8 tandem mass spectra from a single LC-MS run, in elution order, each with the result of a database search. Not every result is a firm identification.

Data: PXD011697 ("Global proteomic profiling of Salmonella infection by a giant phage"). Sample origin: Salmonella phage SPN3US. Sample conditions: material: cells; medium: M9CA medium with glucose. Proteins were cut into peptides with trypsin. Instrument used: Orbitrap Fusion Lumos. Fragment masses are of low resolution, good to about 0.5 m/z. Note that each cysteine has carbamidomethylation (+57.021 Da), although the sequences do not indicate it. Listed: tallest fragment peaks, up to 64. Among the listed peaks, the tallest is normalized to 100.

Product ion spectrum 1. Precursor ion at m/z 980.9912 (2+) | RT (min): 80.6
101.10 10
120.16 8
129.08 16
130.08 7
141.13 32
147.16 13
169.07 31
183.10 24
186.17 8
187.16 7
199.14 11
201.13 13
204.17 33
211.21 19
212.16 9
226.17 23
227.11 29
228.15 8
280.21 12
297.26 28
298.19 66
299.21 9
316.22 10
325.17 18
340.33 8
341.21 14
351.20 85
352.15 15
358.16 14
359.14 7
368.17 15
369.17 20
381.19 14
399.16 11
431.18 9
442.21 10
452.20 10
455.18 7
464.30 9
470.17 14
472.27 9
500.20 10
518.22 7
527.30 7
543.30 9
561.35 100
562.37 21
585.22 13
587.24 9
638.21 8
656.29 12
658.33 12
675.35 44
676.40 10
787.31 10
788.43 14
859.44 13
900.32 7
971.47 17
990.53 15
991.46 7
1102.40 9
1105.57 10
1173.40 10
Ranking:
- APQ[Deamidated]ATGESLDMAINPIFGK: 98%
Bond coverage: 16 of 18; Observed mass: 1959.968 Da
Assigned peaks:
101.10 10 ?
120.16 8 imm F
129.08 16 y1-H2O
130.08 7 ?
141.13 32 a2
147.16 13 y1
169.07 31 b2
183.10 24 ?
186.17 8 y2-H2O
187.16 7 ?
199.14 11 ?
201.13 13 ?
204.17 33 y2
211.21 19 ?
212.16 9 ?
226.17 23 ?
227.11 29 ?
228.15 8 ?
280.21 12 b3-H2O
297.26 28 ?
298.19 66 b3
299.21 9 ?
316.22 10 ?
325.17 18 ?
340.33 8 ?
341.21 14 a4
351.20 85 y3
352.15 15 ?
358.16 14 ?
359.14 7 ?
368.17 15 ?
369.17 20 b4
381.19 14 ?
399.16 11 ?
431.18 9 ?
442.21 10 a5
452.20 10 b5-H2O
455.18 7 ?
464.30 9 y4
470.17 14 b5
472.27 9 ?
500.20 10 ?
518.22 7 ?
527.30 7 b6
543.30 9 y5-H2O
561.35 100 y5
562.37 21 y5 isotope
585.22 13 ?
587.24 9 ?
638.21 8 b7-H2O
656.29 12 b7
658.33 12 y6-NH3
675.35 44 y6
676.40 10 y6 isotope
787.31 10 ?
788.43 14 y7
859.44 13 y8
900.32 7 ?
971.47 17 b10
990.53 15 y9
991.46 7 y9 isotope
1102.40 9 b11
1105.57 10 y10
1173.40 10 b12

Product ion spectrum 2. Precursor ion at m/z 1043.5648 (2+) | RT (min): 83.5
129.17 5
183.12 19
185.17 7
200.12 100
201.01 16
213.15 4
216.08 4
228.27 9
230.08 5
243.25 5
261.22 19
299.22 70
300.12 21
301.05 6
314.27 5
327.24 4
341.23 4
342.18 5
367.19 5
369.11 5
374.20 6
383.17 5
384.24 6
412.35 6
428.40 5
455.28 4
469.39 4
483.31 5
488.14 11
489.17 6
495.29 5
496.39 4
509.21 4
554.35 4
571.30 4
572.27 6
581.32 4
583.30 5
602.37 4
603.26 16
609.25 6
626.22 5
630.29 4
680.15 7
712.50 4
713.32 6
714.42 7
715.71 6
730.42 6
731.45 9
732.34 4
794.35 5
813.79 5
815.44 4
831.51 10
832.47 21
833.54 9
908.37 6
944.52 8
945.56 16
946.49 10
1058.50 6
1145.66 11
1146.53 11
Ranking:
- AQVINTNSLSLLTQNN[Deamidated]LNK: 50%
- AQVINTNSLSLLTQN[Deamidated]NLNK: 45%
- AQVINTNSLSLLTQ[Deamidated]NNLNK: 5%
Observed mass: 2085.115 Da
Assigned peaks (first sequence):
129.17 5 y1-H2O
183.12 19 b2-NH3
185.17 7 ?
200.12 100 b2
201.01 16 ?
213.15 4 ?
216.08 4 ?
228.27 9 ?
230.08 5 ?
243.25 5 y2-H2O
261.22 19 y2
299.22 70 b3
300.12 21 ?
301.05 6 ?
314.27 5 ?
327.24 4 ?
341.23 4 ?
342.18 5 ?
367.19 5 ?
369.11 5 ?
374.20 6 y3
383.17 5 ?
384.24 6 a4
412.35 6 b4
428.40 5 ?
455.28 4 ?
469.39 4 ?
483.31 5 ?
488.14 11 ?
489.17 6 ?
495.29 5 ?
496.39 4 ?
509.21 4 ?
554.35 4 ?
571.30 4 ?
572.27 6 ?
581.32 4 ?
583.30 5 ?
602.37 4 ?
603.26 16 y5
609.25 6 ?
626.22 5 ?
630.29 4 ?
680.15 7 ?
712.50 4 ?
713.32 6 ?
714.42 7 y6-NH3
715.71 6 ?
730.42 6 y13²⁺
731.45 9 y6
732.34 4 y6 isotope
794.35 5 ?
813.79 5 ?
815.44 4 y7-NH3
831.51 10 ?
832.47 21 y7
833.54 9 y7 isotope
908.37 6 ?
944.52 8 ?
945.56 16 y8
946.49 10 y8 isotope
1058.50 6 ?
1145.66 11 y10
1146.53 11 ?

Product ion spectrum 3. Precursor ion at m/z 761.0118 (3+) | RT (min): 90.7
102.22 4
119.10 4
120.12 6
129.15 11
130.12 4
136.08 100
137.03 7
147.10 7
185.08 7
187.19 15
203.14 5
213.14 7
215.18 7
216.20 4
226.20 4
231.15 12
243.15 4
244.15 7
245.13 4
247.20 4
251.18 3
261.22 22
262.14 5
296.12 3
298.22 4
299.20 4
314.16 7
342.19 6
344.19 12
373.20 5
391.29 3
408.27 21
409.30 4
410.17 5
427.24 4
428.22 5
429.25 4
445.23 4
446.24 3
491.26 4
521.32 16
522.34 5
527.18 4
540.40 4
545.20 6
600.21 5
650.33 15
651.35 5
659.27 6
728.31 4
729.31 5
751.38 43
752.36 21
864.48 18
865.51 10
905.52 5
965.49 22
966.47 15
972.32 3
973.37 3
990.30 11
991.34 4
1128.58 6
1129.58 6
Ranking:
- ETTNN[Deamidated]GQEDYYTITELFNK: 80%
- ETTNNGQ[Deamidated]EDYYTITELFNK: 15%
Observed mass: 2280.014 Da
Assigned peaks (first sequence):
102.22 4 ?
119.10 4 ?
120.12 6 imm F
129.15 11 y1-H2O
130.12 4 ?
136.08 100 imm Y
137.03 7 ?
147.10 7 y1
185.08 7 ?
187.19 15 ?
203.14 5 a2
213.14 7 b2-H2O
215.18 7 ?
216.20 4 ?
226.20 4 ?
231.15 12 b2
243.15 4 y2-H2O
244.15 7 y2-NH3
245.13 4 ?
247.20 4 ?
251.18 3 ?
261.22 22 y2
262.14 5 ?
296.12 3 ?
298.22 4 ?
299.20 4 ?
314.16 7 b3-H2O
342.19 6 ?
344.19 12 ?
373.20 5 ?
391.29 3 ?
408.27 21 y3
409.30 4 y3 isotope
410.17 5 ?
427.24 4 ?
428.22 5 b4-H2O
429.25 4 ?
445.23 4 ?
446.24 3 ?
491.26 4 ?
521.32 16 y4
522.34 5 y4 isotope
527.18 4 ?
540.40 4 ?
545.20 6 ?
600.21 5 b6-H2O
650.33 15 y5
651.35 5 y5 isotope
659.27 6 ?
728.31 4 b7-H2O
729.31 5 b7-NH3
751.38 43 y6
752.36 21 y6 isotope
864.48 18 y7
865.51 10 y7 isotope
905.52 5 ?
965.49 22 y8
966.47 15 y8 isotope
972.32 3 b9-H2O
973.37 3 b9-NH3
990.30 11 b9
991.34 4 b9 isotope
1128.58 6 y9
1129.58 6 y9 isotope

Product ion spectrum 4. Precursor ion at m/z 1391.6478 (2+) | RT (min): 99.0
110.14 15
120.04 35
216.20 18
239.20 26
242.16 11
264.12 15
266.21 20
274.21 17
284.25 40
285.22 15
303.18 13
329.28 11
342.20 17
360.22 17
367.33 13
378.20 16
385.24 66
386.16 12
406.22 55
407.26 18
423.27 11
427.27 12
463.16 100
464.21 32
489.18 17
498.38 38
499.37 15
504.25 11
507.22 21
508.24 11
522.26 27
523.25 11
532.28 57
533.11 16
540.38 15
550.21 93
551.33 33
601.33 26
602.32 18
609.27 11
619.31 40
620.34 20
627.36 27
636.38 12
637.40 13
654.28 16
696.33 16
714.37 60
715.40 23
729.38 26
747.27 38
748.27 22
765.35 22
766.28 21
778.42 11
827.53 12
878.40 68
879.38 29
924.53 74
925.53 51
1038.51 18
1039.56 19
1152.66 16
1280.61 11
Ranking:
- [Glu->pyro-Glu]-EFFGSSQLSQFM[Oxidation]DQNNPLSEITHK: 75%
- anything else: 25%
Observed mass: 2781.281 Da
Assigned peaks:
110.14 15 imm H
120.04 35 imm F
216.20 18 ?
239.20 26 ?
242.16 11 ?
264.12 15 ?
266.21 20 y2-H2O
274.21 17 ?
284.25 40 y2
285.22 15 ?
303.18 13 ?
329.28 11 ?
342.20 17 ?
360.22 17 ?
367.33 13 ?
378.20 16 a3
385.24 66 y3
386.16 12 y3 isotope
406.22 55 b3
407.26 18 b3 isotope
423.27 11 ?
427.27 12 ?
463.16 100 b4
464.21 32 b4 isotope
489.18 17 ?
498.38 38 y4
499.37 15 y4 isotope
504.25 11 ?
507.22 21 ?
508.24 11 ?
522.26 27 a5
523.25 11 ?
532.28 57 b5-H2O
533.11 16 b5-H2O isotope
540.38 15 ?
550.21 93 b5
551.33 33 b5 isotope
601.33 26 ?
602.32 18 ?
609.27 11 a6
619.31 40 b6-H2O
620.34 20 b6-H2O isotope
627.36 27 y5
636.38 12 ?
637.40 13 b6
654.28 16 ?
696.33 16 ?
714.37 60 y6
715.40 23 y6 isotope
729.38 26 ?
747.27 38 b7-H2O
748.27 22 ?
765.35 22 b7
766.28 21 ?
778.42 11 ?
827.53 12 y7
878.40 68 b8
879.38 29 b8 isotope
924.53 74 y8
925.53 51 y8 isotope
1038.51 18 y9
1039.56 19 ?
1152.66 16 y10
1280.61 11 y11

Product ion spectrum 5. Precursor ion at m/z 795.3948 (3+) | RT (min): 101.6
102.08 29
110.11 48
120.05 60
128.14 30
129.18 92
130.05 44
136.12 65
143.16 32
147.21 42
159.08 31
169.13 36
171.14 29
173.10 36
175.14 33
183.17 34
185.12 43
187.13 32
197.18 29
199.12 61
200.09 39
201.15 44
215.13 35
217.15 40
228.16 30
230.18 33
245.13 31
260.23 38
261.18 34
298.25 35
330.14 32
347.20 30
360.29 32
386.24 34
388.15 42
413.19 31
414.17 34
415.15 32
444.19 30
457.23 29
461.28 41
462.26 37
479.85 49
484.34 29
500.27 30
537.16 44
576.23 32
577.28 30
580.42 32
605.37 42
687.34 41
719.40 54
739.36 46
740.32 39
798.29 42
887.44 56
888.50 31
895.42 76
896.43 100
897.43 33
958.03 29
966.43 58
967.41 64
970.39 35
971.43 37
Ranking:
- AGN[Deamidated]GLGGLSTM[Oxidation]LSEIAVGYDNSLK: 75%
- AGNGLGGLSTM[Oxidation]LSEIAVGYDN[Deamidated]SLK: 10%
- anything else: 15%
Observed mass: 2383.163 Da
Assigned peaks (first sequence):
102.08 29 ?
110.11 48 ?
120.05 60 ?
128.14 30 ?
129.18 92 ?
130.05 44 ?
136.12 65 imm Y
143.16 32 ?
147.21 42 y1
159.08 31 ?
169.13 36 ?
171.14 29 ?
173.10 36 ?
175.14 33 ?
183.17 34 ?
185.12 43 ?
187.13 32 ?
197.18 29 ?
199.12 61 ?
200.09 39 ?
201.15 44 ?
215.13 35 ?
217.15 40 ?
228.16 30 ?
230.18 33 ?
245.13 31 ?
260.23 38 y2
261.18 34 ?
298.25 35 ?
330.14 32 ?
347.20 30 y3
360.29 32 ?
386.24 34 ?
388.15 42 ?
413.19 31 ?
414.17 34 b5
415.15 32 ?
444.19 30 ?
457.23 29 ?
461.28 41 y4
462.26 37 ?
479.85 49 ?
484.34 29 ?
500.27 30 ?
537.16 44 ?
576.23 32 y5
577.28 30 ?
580.42 32 ?
605.37 42 ?
687.34 41 ?
719.40 54 ?
739.36 46 y6
740.32 39 ?
798.29 42 ?
887.44 56 ?
888.50 31 ?
895.42 76 y8
896.43 100 ?
897.43 33 ?
958.03 29 ?
966.43 58 y9
967.41 64 ?
970.39 35 ?
971.43 37 ?

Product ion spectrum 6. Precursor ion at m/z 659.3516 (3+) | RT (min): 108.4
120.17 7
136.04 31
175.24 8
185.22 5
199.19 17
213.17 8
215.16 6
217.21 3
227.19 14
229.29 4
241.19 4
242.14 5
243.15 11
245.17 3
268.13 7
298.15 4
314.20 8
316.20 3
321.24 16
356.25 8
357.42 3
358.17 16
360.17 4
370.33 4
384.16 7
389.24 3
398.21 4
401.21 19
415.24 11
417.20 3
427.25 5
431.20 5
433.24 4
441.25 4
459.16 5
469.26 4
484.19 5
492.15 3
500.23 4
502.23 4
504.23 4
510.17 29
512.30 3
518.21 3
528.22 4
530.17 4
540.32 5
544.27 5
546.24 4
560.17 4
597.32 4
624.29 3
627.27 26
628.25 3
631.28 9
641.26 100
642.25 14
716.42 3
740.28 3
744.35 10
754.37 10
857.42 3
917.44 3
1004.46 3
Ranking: no reliable match
Observed mass: 1975.033 Da

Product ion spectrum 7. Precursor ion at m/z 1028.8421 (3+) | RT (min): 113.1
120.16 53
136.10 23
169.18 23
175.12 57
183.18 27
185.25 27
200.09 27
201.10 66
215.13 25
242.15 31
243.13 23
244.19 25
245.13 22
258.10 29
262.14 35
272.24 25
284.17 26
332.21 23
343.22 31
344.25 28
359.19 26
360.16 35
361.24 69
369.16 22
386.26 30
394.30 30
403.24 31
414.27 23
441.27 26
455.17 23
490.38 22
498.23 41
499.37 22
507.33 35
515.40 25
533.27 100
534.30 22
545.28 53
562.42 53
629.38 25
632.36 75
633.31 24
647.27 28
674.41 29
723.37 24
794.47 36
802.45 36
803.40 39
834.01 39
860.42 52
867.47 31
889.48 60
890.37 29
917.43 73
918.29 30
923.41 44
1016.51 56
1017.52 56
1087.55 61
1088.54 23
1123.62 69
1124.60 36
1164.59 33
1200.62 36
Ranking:
- HE[Methyl]IISEAEAEVAEIQEQFQSGLVTAGER: 85%
- anything else: 15%
Bond coverage: 15 of 27; Observed mass: 3083.504 Da
Assigned peaks:
120.16 53 imm F
136.10 23 ?
169.18 23 ?
175.12 57 y1
183.18 27 ?
185.25 27 ?
200.09 27 ?
201.10 66 ?
215.13 25 ?
242.15 31 ?
243.13 23 ?
244.19 25 ?
245.13 22 ?
258.10 29 ?
262.14 35 ?
272.24 25 ?
284.17 26 ?
332.21 23 ?
343.22 31 ?
344.25 28 ?
359.19 26 ?
360.16 35 ?
361.24 69 y3
369.16 22 ?
386.26 30 ?
394.30 30 b3
403.24 31 ?
414.27 23 y4-H2O
441.27 26 ?
455.17 23 ?
490.38 22 ?
498.23 41 b9²⁺
499.37 22 ?
507.33 35 b4
515.40 25 ?
533.27 100 y5
534.30 22 y5 isotope
545.28 53 ?
562.42 53 b10²⁺
629.38 25 ?
632.36 75 y6
633.31 24 y6 isotope
647.27 28 b12²⁺ or y12²⁺
674.41 29 ?
723.37 24 b6
794.47 36 b7
802.45 36 y8
803.40 39 ?
834.01 39 ?
860.42 52 ?
867.47 31 ?
889.48 60 y9
890.37 29 y9 isotope
917.43 73 ?
918.29 30 ?
923.41 44 b8
1016.51 56 ?
1017.52 56 y10
1087.55 61 ?
1088.54 23 ?
1123.62 69 b10
1124.60 36 b10 isotope
1164.59 33 y11
1200.62 36 ?

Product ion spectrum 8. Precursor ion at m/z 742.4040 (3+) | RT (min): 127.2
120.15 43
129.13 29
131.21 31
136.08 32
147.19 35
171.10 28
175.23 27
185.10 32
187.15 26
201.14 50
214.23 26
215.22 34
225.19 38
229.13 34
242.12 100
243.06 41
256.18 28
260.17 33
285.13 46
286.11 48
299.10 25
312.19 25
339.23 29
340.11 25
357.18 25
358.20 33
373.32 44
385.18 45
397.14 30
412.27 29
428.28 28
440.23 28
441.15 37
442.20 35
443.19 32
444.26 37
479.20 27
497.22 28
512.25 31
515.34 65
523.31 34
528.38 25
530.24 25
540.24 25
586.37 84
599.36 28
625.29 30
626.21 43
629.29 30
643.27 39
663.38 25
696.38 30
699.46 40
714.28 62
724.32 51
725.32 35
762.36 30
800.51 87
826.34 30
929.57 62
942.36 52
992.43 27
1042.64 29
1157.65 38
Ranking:
- IQPSAEGE[Methyl]ELDLETLAAALLK: 50%
- IQPSAE[Methyl]GEELDLETLAAALLK: 20%
- IQPSAEGEE[Methyl]LDLETLAAALLK: 15%
- anything else: 15%
Observed mass: 2224.190 Da
Assigned peaks (first sequence):
120.15 43 ?
129.13 29 y1-H2O
131.21 31 ?
136.08 32 ?
147.19 35 y1
171.10 28 ?
175.23 27 ?
185.10 32 ?
187.15 26 y3²⁺
201.14 50 ?
214.23 26 a2
215.22 34 ?
225.19 38 ?
229.13 34 ?
242.12 100 b2
243.06 41 ?
256.18 28 ?
260.17 33 y2
285.13 46 ?
286.11 48 ?
299.10 25 ?
312.19 25 ?
339.23 29 b3
340.11 25 ?
357.18 25 ?
358.20 33 ?
373.32 44 y3
385.18 45 ?
397.14 30 ?
412.27 29 ?
428.28 28 ?
440.23 28 ?
441.15 37 ?
442.20 35 ?
443.19 32 ?
444.26 37 y4
479.20 27 b5-H2O
497.22 28 b5
512.25 31 ?
515.34 65 y5
523.31 34 ?
528.38 25 ?
530.24 25 ?
540.24 25 ?
586.37 84 y6
599.36 28 ?
625.29 30 ?
626.21 43 b6
629.29 30 ?
643.27 39 ?
663.38 25 ?
696.38 30 ?
699.46 40 y7
714.28 62 ?
724.32 51 ?
725.32 35 ?
762.36 30 ?
800.51 87 y8
826.34 30 b8
929.57 62 y9
942.36 52 ?
992.43 27 y19²⁺
1042.64 29 y10
1157.65 38 y11